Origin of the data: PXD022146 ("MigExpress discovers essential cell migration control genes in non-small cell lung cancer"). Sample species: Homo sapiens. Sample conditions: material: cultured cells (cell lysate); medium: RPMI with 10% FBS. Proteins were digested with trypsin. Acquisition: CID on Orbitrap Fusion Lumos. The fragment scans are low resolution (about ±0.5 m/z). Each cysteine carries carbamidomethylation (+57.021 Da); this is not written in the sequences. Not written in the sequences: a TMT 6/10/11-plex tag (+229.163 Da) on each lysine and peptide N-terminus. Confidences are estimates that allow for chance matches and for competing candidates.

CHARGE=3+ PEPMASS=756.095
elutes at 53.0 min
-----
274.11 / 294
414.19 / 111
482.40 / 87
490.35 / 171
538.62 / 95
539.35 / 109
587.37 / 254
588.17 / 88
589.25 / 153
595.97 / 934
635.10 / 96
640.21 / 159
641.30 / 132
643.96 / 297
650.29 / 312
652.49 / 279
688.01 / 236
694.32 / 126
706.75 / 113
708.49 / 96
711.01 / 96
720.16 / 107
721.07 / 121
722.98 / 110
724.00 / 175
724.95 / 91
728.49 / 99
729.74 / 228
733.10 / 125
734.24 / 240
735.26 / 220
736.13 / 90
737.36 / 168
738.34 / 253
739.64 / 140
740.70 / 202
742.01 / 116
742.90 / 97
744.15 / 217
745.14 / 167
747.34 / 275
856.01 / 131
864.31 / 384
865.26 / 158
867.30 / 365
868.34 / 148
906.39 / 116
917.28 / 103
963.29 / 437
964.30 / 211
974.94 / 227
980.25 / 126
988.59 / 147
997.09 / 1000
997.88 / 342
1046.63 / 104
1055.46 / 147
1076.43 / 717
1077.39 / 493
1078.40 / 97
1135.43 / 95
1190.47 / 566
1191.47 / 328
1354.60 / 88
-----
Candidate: LFVCDVLPLIINNHDVR - near certain, 99%
PTMs: only the fixed ones | Elemental formula: C100[13C]4H169N26[15N]O27S | Share of listed intensity explained: 49% | Cleavages seen: 9 of 16 | Protein: Integrator complex subunit 10 (INTS10, Q9NVR2) | Species: Homo sapiens | Stretches of unproven order: L1-V3, C4-D5, P8-L9, I11-N12, N13-D15
Ion assignments:
274.11  y2
640.21  y5
867.30  y7
980.25  y8
1190.47  y10
595.97  y10^2
652.49  y11^2
589.25  b3
864.31  b5
963.29  b6
1076.43  b7
997.09  b15^2
1046.63  b16^2
865.26  b5 M+1
868.34  y7 M+1
964.30  b6 M+1
1077.39  b7 M+1
1191.47  y10 M+1